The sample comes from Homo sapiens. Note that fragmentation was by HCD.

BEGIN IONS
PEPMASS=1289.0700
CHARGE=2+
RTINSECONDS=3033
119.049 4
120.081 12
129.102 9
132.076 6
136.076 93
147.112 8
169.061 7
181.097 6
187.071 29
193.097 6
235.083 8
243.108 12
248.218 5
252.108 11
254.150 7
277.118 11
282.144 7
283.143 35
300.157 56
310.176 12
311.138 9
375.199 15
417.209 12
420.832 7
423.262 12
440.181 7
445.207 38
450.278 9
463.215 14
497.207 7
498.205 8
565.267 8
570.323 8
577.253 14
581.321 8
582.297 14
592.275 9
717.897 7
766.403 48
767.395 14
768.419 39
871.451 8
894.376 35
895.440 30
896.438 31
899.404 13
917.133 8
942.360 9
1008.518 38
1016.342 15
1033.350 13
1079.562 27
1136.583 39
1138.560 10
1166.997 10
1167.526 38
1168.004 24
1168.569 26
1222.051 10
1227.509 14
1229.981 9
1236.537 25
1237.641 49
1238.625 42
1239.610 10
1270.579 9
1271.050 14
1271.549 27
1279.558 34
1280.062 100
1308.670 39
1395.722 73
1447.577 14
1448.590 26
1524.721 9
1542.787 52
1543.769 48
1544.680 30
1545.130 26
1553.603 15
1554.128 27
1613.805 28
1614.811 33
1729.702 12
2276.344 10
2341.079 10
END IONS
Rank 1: QGQC[+57.0215]GSC[+57.0215]WAFSATGALEGQMFRK (prob. 0.99)
Modifications: carbamidomethylation on C4 and carbamidomethylation on C7
Elemental formula: C109H165N33O34S3
Calculated mass: 2576.1359 Da
Source protein: Procathepsin L (CTSL, P07711)
Protein positions: 132-154
Measured neutral mass: 2576.125 Da
Residues whose order the peaks leave open: Q1-W8, G18-Q19, F21-R22
Interpreted peaks:
120.081: imm. F
129.102: y1-H2O
147.112: y1
169.061: b2-NH3
282.144: internal LEG-H2O
300.157: internal LEG
450.278: y3
581.321: y4
766.403: y6
895.440: y7
896.438: y7 isotope
1008.518: y8
1079.562: y9
1136.583: y10
1237.641: y11
1280.062: parent-H2O²⁺
1308.670: y12
1395.722: y13
1542.787: y14
1613.805: y15
1614.811: y15 isotope